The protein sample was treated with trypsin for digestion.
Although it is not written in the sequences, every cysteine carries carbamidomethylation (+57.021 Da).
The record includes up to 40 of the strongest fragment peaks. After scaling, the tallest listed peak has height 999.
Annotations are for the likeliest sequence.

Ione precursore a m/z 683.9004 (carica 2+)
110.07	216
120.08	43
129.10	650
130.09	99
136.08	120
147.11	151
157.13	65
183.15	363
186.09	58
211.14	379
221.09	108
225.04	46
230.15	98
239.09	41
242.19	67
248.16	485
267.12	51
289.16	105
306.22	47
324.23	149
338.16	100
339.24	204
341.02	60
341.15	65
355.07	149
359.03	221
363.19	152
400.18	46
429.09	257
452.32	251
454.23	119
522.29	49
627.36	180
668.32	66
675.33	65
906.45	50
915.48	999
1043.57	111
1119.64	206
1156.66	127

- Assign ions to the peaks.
  y1-H2O at 129.10 | y1-NH3 at 130.09 | y1 at 147.11 | a2 at 183.15 | b2 at 211.14 | y2-H2O at 230.15 | int(LK) at 242.19 | y2 at 248.16 | b3-H2O at 306.22 | b3 at 324.23 | int(PLK) at 339.24 | int(PEN) at 341.15 | y3 at 363.19 | b4 at 452.32 | int(PENI) at 454.23 | y9²⁺ at 522.29 | y11²⁺ at 627.36 | int(PENIVD) at 668.32 | y8 at 915.48 | y9 at 1043.57 | b10 at 1119.64 | y10 at 1156.66

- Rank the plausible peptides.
  1. LPLKPENIVDTK (high, 99%)

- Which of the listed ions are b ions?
  b2, b3, b4 and b10.

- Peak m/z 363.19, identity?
  It is y3 at m/z 363.19: the last 3 residues (DTK), charge 1+.

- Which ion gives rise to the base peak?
  At m/z 915.48 the ion is y8, which denotes the last 8 residues (PENIVDTK), charge 1+.

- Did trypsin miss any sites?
  Missed sites: 0.